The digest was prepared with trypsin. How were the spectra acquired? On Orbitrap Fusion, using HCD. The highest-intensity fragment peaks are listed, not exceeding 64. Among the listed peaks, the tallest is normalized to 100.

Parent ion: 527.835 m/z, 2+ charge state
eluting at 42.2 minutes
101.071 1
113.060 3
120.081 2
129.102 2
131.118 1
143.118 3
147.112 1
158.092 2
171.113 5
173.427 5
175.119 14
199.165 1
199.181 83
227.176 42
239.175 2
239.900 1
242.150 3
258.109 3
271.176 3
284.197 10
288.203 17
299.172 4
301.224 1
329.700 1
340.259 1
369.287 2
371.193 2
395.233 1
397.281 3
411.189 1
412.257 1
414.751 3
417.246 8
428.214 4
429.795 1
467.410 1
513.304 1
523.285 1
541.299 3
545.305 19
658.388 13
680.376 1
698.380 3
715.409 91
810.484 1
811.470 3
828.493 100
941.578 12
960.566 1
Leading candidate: LLLGLQELR - 0.99
Modifications: none
Matched intensity: 94%
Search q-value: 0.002
Source protein: rRNA N-glycosylase (BVRB_4g097610, A0A0J8E469)
Location: 165-173
Cleavage: one end was not made by the enzyme
Peak annotations: 175.119 -> y1 +R | 288.203 -> y2 +L | 417.246 -> y3 +E | 545.305 -> y4 +Q | 658.388 -> y5 +L | 329.700 -> y5^2+ | 715.409 -> y6 +G | 828.493 -> y7 +L | 414.751 -> y7^2+ | 941.578 -> y8 +L | 227.176 -> b2 +LL | 340.259 -> b3 +L | 397.281 -> b4 +G | 158.092 -> y1-17 | 271.176 -> y2-17 | 698.380 -> y6-17 | 810.484 -> y7-18 | 811.470 -> y7-17 | 199.181 -> a2 | 369.287 -> a4 | 143.118 -> int(LG-28) | 171.113 -> int(LG) | 242.150 -> int(LQ) | 258.109 -> int(QE) | 284.197 -> int(LLG) | 299.172 -> int(GLQ) | 371.193 -> int(LQE) | 412.257 -> int(LGLQ) | 428.214 -> int(GLQE) | 101.071 -> imm. Q